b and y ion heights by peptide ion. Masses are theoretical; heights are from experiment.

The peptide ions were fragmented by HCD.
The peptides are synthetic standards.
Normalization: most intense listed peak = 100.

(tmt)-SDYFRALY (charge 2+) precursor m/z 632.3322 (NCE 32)
(182.081,16) [y1]
(295.165,12) [y2]
(317.202,8) [b1]
(432.229,87) [b2]
(449.735,72) [b5++]
(485.253,25) [b6++]
(522.303,5) [y4]
(541.795,53) [b7++]
(595.292,62) [b3]
(669.372,15) [y5]
(742.361,29) [b4]
(832.435,100) [y6]
(898.462,2) [b5]
(947.462,17) [y7]
(1082.583,2) [b7]

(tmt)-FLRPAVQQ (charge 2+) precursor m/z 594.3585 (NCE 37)
(147.076,32) [y1]
(275.135,16) [y2]
(377.239,34) [b1]
(407.760,13) [b5++]
(457.295,15) [b6++]
(490.323,26) [b2]
(521.324,100) [b7++]
(542.293,22) [y5]
(646.424,20) [b3]
(811.478,20) [y7]
(814.514,19) [b5]
(913.582,17) [b6]

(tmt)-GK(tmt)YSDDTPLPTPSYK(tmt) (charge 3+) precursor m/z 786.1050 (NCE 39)
(287.192,1) [b1]
(322.728,2) [b2++]
(362.216,19) [y4++]
(376.276,29) [y1]
(404.260,2) [b3++]
(412.739,2) [y5++]
(447.776,3) [b4++]
(461.266,2) [y6++]
(505.290,29) [b5++]
(539.339,21) [y2]
(562.803,100) [b6++]
(613.327,30) [b7++]
(626.371,24) [y3]
(644.450,4) [b2]
(661.853,19) [b8++]
(718.395,15) [b9++]
(723.424,71) [y4]
(807.513,2) [b3]
(817.445,1) [b11++]
(824.472,10) [y5]
(894.545,1) [b4]
(921.524,28) [y6]
(1009.572,5) [b5]
(1034.608,3) [y7]
(1124.599,13) [b6]
(1131.661,2) [y8]
(1225.646,4) [b7]
(1435.783,2) [b9]

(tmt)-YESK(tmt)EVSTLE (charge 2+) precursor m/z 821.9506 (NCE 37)
(261.145,8) [y2]
(393.234,19) [b1]
(522.276,33) [b2]
(548.308,100) [b5++]
(597.842,64) [b6++]
(609.308,8) [b3]
(641.358,89) [b7++]
(691.882,92) [b8++]
(748.424,40) [b9++]
(1095.609,9) [b5]
(1121.625,13) [y8]
(1250.668,9) [y9]

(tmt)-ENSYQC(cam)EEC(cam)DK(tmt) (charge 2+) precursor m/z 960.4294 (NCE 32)
(359.213,34) [b1]
(376.276,100) [y1]
(473.256,15) [b2]
(491.303,13) [y2]
(560.288,26) [b3]
(651.333,27) [y3]
(723.351,25) [b4]
(780.376,15) [y4]
(851.410,26) [b5]
(909.419,15) [y5]
(1011.440,8) [b6]
(1069.449,30) [y6]
(1140.483,20) [b7]
(1197.508,13) [y7]
(1269.526,15) [b8]
(1360.571,14) [y8]
(1429.556,7) [b9]
(1447.603,14) [y9]
(1544.583,58) [b10]
(1561.646,20) [y10]

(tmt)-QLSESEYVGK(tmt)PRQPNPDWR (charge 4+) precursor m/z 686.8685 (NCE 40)
(175.119,25) [y1]
(358.229,14) [b1]
(361.198,100) [y2]
(471.313,11) [b2]
(558.345,8) [b3]
(573.278,2) [y4]
(611.681,2) [b12+++]
(614.671,1) [y13+++]
(654.367,2) [b13+++]
(686.718,8) [b14+++]
(687.387,56) [b4]
(724.732,4) [b15+++]
(757.083,2) [b16+++]
(774.419,8) [b5]
(784.374,5) [y6]
(790.440,11) [b10++]
(795.425,24) [b17+++]
(796.415,4) [y18+++]
(839.971,3) [y12++]
(857.452,3) [b18+++]
(903.462,16) [b6]
(912.432,2) [y7]
(921.502,4) [y13++]
(1029.540,2) [y15++]
(1066.525,5) [b7]
(1137.577,2) [y17++]
(1165.594,3) [b8]
(1194.119,2) [y18++]
(1222.615,1) [b9]

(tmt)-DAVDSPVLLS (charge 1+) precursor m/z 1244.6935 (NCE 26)
(345.197,6) [b1]
(416.234,7) [b2]
(515.303,20) [b3]
(528.339,4) [y5]
(615.371,2) [y6]
(630.330,89) [b4]
(717.362,55) [b5]
(814.414,7) [b6]
(900.504,1) [y9]
(913.483,55) [b7]
(1026.567,89) [b8]
(1139.651,100) [b9]

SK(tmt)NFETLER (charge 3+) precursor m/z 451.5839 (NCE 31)
(175.119,67) [y1]
(223.152,3) [b2++]
(259.650,2) [y4++]
(280.174,7) [b3++]
(304.162,16) [y2]
(353.708,6) [b4++]
(397.706,2) [y6++]
(417.246,27) [y3]
(445.297,87) [b2]
(518.293,100) [y4]
(525.295,4) [b7++]
(559.340,94) [b3]
(589.816,3) [b8++]
(633.356,5) [y8++]
(647.336,95) [y5]
(706.409,7) [b4]
(794.404,20) [y6]
(908.447,6) [y7]

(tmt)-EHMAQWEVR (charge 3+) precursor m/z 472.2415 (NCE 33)
(175.119,14) [y1]
(248.639,27) [b2++]
(274.187,25) [y2]
(314.160,20) [b3++]
(349.678,11) [b4++]
(359.213,24) [b1]
(403.230,13) [y3]
(413.708,7) [b5++]
(496.272,100) [b2]
(571.269,2) [b7++]
(589.309,35) [y4]
(627.312,12) [b3]
(698.349,12) [b4]
(717.368,25) [y5]
(788.405,28) [y6]
(826.408,5) [b5]
(919.445,5) [y7]

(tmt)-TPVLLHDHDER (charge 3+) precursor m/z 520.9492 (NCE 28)
(175.119,12) [y1]
(304.162,79) [y2]
(331.218,8) [b1]
(336.141,4) [y5++]
(404.670,35) [y6++]
(445.787,9) [b6++]
(461.212,6) [y7++]
(503.300,24) [b7++]
(517.754,3) [y8++]
(527.339,22) [b3]
(556.247,23) [y4]
(571.830,6) [b8++]
(615.815,2) [y10++]
(629.343,100) [b9++]
(640.423,34) [b4]
(671.274,28) [y5]
(693.864,6) [b10++]
(753.507,34) [b5]
(808.333,24) [y6]
(921.417,6) [y7]

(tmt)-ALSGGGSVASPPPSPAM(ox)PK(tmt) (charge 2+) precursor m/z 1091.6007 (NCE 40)
(301.207,39) [b1]
(376.276,14) [y1]
(414.291,29) [b2]
(473.328,100) [y2]
(501.323,19) [b3]
(558.345,10) [b4]
(583.826,1) [y9++]
(615.366,10) [b5]
(620.364,4) [y3]
(672.388,19) [b6]
(759.420,63) [b7]
(788.454,11) [y5]
(858.488,49) [b8]
(875.486,2) [y6]
(929.525,58) [b9]
(972.539,8) [y7]
(1016.557,58) [b10]
(1069.591,9) [y8]
(1113.610,4) [b11]
(1166.644,9) [y9]
(1210.663,2) [b12]
(1394.748,2) [b14]

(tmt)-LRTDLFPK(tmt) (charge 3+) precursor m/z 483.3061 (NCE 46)
(237.168,8) [y2++]
(250.181,11) [b2++]
(300.705,5) [b3++]
(343.254,12) [b1]
(358.219,100) [b4++]
(376.276,42) [y1]
(414.761,4) [b5++]
(473.328,66) [y2]
(499.355,2) [b2]
(600.403,2) [b3]
(620.397,4) [y3]
(715.430,25) [b4]
(733.481,1) [y4]
(828.514,4) [b5]
(975.582,1) [b6]

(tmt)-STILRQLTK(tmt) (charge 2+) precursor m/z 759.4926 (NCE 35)
(317.202,21) [b1]
(376.276,100) [y1]
(418.250,24) [b2]
(437.787,5) [y5++]
(464.793,5) [b6++]
(477.323,37) [y2]
(494.329,11) [y6++]
(521.335,5) [b7++]
(531.334,37) [b3]
(550.871,11) [y7++]
(571.858,7) [b8++]
(590.407,25) [y3]
(601.395,13) [y8++]
(644.418,27) [b4]
(718.466,40) [y4]
(800.519,32) [b5]
(874.567,12) [y5]
(928.578,8) [b6]
(987.651,15) [y6]
(1041.662,10) [b7]
(1100.735,11) [y7]
(1142.709,24) [b8]
(1201.783,18) [y8]

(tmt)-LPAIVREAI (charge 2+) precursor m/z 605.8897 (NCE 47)
(132.102,12) [y1]
(203.139,4) [y2]
(332.182,2) [y3]
(343.254,100) [b1]
(440.307,23) [b2]
(488.283,11) [y4]
(504.824,2) [b7++]
(511.344,88) [b3]
(587.351,12) [y5]
(624.428,60) [b4]
(700.435,8) [y6]
(723.497,10) [b5]
(771.472,12) [y7]
(868.525,74) [y8]